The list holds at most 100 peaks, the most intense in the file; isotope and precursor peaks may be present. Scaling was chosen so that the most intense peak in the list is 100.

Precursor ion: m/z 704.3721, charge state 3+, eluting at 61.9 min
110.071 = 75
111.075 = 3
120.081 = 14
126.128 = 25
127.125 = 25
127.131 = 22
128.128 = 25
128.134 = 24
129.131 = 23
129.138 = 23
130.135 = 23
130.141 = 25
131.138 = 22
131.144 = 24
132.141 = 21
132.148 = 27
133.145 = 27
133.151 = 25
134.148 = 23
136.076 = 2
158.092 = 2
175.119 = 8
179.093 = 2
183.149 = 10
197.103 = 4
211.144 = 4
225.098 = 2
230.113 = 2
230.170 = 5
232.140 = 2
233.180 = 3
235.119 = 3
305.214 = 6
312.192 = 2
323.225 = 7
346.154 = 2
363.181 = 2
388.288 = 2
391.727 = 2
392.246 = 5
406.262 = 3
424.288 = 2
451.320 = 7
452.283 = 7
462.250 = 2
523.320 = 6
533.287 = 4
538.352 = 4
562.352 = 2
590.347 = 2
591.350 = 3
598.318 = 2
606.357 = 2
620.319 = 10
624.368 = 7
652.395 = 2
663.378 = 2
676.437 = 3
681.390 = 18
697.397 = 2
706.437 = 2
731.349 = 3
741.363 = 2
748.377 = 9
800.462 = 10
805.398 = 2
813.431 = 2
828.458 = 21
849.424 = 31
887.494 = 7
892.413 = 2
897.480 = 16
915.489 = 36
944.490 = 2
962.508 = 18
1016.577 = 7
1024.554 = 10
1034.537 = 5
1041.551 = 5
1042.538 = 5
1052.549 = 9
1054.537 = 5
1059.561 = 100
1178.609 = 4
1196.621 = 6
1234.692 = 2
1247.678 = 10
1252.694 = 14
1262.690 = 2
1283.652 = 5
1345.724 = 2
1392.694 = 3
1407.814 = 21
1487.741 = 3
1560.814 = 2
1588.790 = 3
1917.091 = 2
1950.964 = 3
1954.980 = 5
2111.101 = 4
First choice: (tmtpro)-FATGFSHPLTQSAVMGR
Estimated confidence: firm, 99%
Close rivals: none
PTMs: a TMTpro tag on the N-terminus
Precursor error: -0.5 ppm
Intensity explained: 87%
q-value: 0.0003
From protein: Cytochrome b-245 chaperone 1 (Cybc1, Q6AYA6)
Position in protein: 130-146
Protein's organism: Rattus norvegicus
Ions assigned:
110.071	Imm-H
111.075	Imm-H M+1
120.081	Imm-F
126.128	reporter ion
127.125	reporter ion
127.131	reporter ion
128.128	reporter ion
128.134	reporter ion
129.131	reporter ion
129.138	reporter ion
130.135	reporter ion
130.141	reporter ion
131.138	reporter ion
131.144	reporter ion
132.141	reporter ion
132.148	reporter ion
133.145	reporter ion
133.151	reporter ion
134.148	reporter ion
158.092	y1-17
175.119	y1
183.149	internal PL-28
197.103	internal SH-28
211.144	internal PL
225.098	internal SH
230.113	internal TQ
232.140	y2
235.119	internal HP
305.214	tag ion
312.192	internal PLT
346.154	y3-17
363.181	y3
424.288	a1
452.283	b1
462.250	y4
523.320	b2
533.287	y5
598.318	internal PLTQSA
606.357	b3-18
620.319	y6
624.368	b3
663.378	b4-18
681.390	b4
731.349	y7-17
748.377	y7
800.462	a5
828.458	b5
849.424	y8
887.494	a6
897.480	b6-18
915.489	b6
944.490	y9-18
962.508	y9
1024.554	a7
1034.537	b7-18
1041.551	y10-18
1042.538	y10-17
1052.549	b7
1059.561	y10
1178.609	y11-18
1196.621	y11
1234.692	a9
1262.690	b9
1283.652	y12
1345.724	b10-18
1487.741	y14
1560.814	b12-18
1588.790	y15
2111.101	precursor

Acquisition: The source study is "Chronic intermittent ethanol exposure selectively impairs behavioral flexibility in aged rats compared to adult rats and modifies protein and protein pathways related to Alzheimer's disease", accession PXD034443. The sample is from Rattus norvegicus. Recorded for this sample: material: hippocampus; time: young adult (8 weeks old at start); tmt mix: ethanol gavage and water gavage rats; fraction: 18. The enzyme used for digestion was trypsin. Acquisition was done on Q Exactive HF.